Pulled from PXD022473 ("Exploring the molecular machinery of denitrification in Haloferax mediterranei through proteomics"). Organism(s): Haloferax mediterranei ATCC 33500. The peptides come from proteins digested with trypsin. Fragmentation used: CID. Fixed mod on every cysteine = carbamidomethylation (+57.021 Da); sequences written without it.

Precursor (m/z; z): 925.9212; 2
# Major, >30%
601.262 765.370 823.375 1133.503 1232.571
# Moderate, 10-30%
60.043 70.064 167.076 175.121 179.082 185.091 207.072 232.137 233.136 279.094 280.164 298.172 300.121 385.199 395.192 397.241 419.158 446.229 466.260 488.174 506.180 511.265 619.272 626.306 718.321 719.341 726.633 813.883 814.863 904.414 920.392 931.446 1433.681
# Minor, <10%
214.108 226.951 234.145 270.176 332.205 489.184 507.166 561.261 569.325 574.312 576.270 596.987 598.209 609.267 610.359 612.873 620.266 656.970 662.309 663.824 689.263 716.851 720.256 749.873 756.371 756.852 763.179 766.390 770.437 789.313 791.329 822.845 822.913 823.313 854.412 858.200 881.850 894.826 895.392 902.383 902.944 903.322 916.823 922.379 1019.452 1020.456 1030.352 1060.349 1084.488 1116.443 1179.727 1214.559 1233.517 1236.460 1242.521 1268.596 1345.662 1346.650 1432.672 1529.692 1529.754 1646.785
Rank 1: [Carbamyl]-YDPSLVNVEETDDVGR
Est. probability: 0.90
Alternatives: none
Elemental formula: C77H119N21O32
Cleavages seen: 12 of 15
Protein: ABC transporter substrate-binding protein (dppA, I3R0P6)
Location: 308-323
Species: Haloferax mediterranei
Stretches of unproven order: Y1-D2, D13-V14
Fragment ions:
mz,ion
765.370,y14++
1133.503,y10
601.262,b5-H2O
1232.571,y11
920.392,y8
488.174,b4-H2O
397.241,int. PSLV
232.137,y2
506.180,b4
813.883,y15-H2O++
70.064,Imm-P
179.082,a1
175.121,y1
931.446,b8
185.091,int. PS
419.158,b3
619.272,b5
60.043,Imm-S
446.229,y4
300.121,int. DPS
1433.681,y13 isotope
716.851,y13++
756.371,y14-H2O++
902.383,y8-H2O
1432.672,y13
662.309,y6
1529.754,y14
1345.662,y12
1019.452,y9
561.261,y5
756.852,y14-NH3++
1214.559,y11-H2O